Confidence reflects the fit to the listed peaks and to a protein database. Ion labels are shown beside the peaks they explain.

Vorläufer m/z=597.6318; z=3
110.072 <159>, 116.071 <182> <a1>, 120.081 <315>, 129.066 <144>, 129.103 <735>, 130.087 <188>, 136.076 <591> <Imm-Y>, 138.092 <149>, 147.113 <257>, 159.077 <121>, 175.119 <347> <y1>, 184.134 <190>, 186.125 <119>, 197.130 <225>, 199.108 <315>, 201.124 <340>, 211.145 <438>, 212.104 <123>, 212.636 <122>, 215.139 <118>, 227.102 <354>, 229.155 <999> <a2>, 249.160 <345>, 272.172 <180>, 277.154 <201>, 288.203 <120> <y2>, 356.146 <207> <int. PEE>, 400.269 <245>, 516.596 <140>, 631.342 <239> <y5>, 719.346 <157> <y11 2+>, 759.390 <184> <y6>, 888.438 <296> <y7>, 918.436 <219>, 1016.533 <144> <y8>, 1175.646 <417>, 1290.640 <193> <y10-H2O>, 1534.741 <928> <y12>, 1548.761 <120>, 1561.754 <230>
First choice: E(me)IPEEYKEQAEE(me)LR
Confidence: uncertain, 40%
Also possible: E(me)IPEEYKEQAE(me)ELR, uncertain, 40%
The site of the modification is ambiguous.

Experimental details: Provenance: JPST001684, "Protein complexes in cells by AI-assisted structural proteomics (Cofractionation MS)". In terms of species, the sample is from Bacillus subtilis subsp. subtilis str. 168. The study maps protein–protein interactions in Bacillus subtilis by combining in-cell crosslinking MS, co-fractionation MS and AlphaFold-Multimer structure prediction. In this co-fractionation dataset, lysates of cells crosslinked in vivo with DSSO and of untreated cells (three replicates each) were separated by size exclusion chromatography and fractions analysed by label-free LC-MS/MS to compare co-elution profiles. The sample: strain: 168. Protease: trypsin. Acquisition was done on Q Exactive.